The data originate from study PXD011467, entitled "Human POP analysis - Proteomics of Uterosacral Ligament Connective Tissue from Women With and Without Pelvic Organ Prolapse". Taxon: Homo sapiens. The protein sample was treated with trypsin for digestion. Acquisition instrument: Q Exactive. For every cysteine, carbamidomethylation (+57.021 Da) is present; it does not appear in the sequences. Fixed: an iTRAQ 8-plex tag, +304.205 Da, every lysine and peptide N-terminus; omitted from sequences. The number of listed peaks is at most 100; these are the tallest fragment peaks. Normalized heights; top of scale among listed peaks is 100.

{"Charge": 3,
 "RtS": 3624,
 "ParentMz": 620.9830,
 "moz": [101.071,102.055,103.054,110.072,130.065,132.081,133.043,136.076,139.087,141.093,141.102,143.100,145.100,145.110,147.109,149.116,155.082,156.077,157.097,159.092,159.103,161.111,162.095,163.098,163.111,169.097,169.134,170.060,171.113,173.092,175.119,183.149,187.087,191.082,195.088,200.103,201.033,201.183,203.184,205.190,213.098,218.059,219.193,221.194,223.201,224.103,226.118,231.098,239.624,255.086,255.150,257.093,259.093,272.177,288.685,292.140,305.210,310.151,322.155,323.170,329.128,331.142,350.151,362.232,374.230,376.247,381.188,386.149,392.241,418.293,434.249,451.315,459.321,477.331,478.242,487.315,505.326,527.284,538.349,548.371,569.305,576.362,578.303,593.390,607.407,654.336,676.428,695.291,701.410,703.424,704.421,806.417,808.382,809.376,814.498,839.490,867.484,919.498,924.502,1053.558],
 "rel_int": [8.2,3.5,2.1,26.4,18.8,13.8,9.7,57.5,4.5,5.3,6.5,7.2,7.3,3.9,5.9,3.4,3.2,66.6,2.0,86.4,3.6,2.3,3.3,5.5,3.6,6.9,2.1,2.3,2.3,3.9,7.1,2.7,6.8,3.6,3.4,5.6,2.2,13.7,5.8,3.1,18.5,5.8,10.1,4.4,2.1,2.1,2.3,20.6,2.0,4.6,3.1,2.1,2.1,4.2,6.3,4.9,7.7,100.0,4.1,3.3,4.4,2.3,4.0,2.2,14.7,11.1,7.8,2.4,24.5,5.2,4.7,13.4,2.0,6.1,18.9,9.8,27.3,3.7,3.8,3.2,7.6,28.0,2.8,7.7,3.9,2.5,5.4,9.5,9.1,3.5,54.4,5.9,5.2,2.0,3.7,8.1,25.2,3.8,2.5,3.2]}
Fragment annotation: y1+ +H at 156.077; y2+ +G at 213.098; y3+ +P at 310.151; y4+ +A at 381.188; y5+ +P at 478.242; y5++ at 239.624; y7+ +GC at 695.291; y8+ +L at 808.382; b1+ +S at 392.241; b2+ +I at 505.326; b3+ +A at 576.362; b4+ +Q at 704.421; b5+ +Y at 867.484; b6+ +W at 1053.558; y2-H2O+ at 195.088; y3-H2O+ at 292.140; b2-H2O+ at 487.315; a2+ at 477.331; a3+ at 548.371; a4+ at 676.428; a5+ at 839.490; internal PA-CO at 141.102; internal PG at 155.082; internal PA at 169.097; internal LG at 171.113; internal AQ at 200.103; internal GC at 218.059; internal APG at 226.118; internal YW-CO at 322.155; internal PAPG at 323.170; internal CPA at 329.128; internal LGC at 331.142; internal YW at 350.151; internal GCPA at 386.149; imm Q at 101.071; imm H at 110.072; imm C(cam) at 133.043; imm Y at 136.076; imm W at 159.092; intact tag at 305.210
Plausible peptides:
1. SIAQYWLGCPAPGH (firm, 99%)
Modified residues: only the fixed ones | Chemical formula: C78[13C]7H125N22[15N]O22S | Calculated mass: 1859.9295 Da | Error: -1.3 ppm | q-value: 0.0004 | Protein match: Vitronectin (VTN, P04004) | Organism: Homo sapiens | Precursor neutral mass: 1859.927 Da